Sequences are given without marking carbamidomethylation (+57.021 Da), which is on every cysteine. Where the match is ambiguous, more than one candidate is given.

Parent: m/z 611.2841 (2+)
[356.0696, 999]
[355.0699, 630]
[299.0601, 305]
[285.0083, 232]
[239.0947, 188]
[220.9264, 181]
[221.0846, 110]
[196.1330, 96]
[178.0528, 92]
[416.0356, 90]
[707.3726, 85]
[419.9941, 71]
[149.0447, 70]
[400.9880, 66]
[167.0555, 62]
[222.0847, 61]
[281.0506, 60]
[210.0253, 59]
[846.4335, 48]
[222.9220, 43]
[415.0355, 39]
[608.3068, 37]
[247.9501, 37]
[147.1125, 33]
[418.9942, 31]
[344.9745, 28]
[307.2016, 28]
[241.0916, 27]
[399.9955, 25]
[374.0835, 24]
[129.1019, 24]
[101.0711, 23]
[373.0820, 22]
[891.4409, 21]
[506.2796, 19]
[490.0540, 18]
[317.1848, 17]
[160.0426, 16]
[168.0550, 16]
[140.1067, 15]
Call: SDQPTLICCK
Assignment confidence: 0.60
Not ruled out: none found
Measured neutral mass: 1220.554 Da
Assigned peaks: immonium Q (101.0711), y1-H2O (129.1019), y1 (147.1125), y7 (891.4409)

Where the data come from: Peptides were generated by digestion with trypsin. Spectra from Orbitrap Fusion. Peaks come from MaxQuant's processed lists, in which most multiply charged fragments are given as 1+.